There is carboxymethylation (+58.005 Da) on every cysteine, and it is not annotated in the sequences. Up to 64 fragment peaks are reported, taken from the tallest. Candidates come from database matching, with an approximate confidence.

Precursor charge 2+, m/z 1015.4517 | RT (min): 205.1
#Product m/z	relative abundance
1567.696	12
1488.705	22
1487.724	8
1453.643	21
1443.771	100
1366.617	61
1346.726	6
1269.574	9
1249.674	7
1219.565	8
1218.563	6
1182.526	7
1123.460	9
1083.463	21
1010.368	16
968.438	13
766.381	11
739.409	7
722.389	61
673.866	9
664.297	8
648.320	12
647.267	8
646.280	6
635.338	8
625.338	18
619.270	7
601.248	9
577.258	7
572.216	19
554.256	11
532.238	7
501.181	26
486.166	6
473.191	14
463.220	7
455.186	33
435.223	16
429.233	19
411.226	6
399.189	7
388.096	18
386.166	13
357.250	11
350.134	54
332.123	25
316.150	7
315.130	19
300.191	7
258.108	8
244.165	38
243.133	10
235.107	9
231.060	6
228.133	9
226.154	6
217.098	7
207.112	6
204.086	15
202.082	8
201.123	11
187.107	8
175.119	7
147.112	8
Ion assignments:
147.112,y_1 +K
244.165,y_2 +P
357.250,y_3 +L
635.338,y_5 +YD
766.381,y_6 +M
968.438,y_8 +SD
1083.463,y_9 +D
1182.526,y_10 +V
1269.574,y_11 +S
1366.617,y_12 +P
1453.643,y_13 +S
1567.696,y_14 +N
235.107,b_2 +FS
350.134,b_3 +D
463.220,b_4 +L
577.258,b_5 +N
664.297,b_6 +S
226.154,y_2-H2O
217.098,b_2-H2O
332.123,b_3-H2O
646.280,b_6-H2O
647.267,b_6-NH3
207.112,a_2
435.223,a_4
316.150,internal-SDL
386.166,internal-NSPS
399.189,internal-PSVD
601.248,internal-PSVDSD
Peptide: FSDLNSPSVDSDMYDLPK
ID confidence: fairly confident
Mods: none
Calculated mass: 2028.8986 Da
Matched intensity: 43%
Cleavages seen: 14 of 17
From protein: Emerin (Predicted) (EMD, B0KWW4)
Order not fixed by the main ion series: F1-S2, S11-D12, Y14-D15
Probably mixed in: SVIEIPTAPMENVPSTESK [z=2] - b_2 187.107, b_3 300.191, b_4 429.233, y_6 648.320, y_11 1218.563

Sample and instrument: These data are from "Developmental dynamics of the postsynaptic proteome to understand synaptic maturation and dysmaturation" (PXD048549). The study covers Callithrix jacchus and Mus musculus. Conditions of this sample: health: normal; time: adult; extract: postsynaptic density fraction. Digestion was done with trypsin. Instrument and fragmentation method: Q Exactive HF-X, HCD.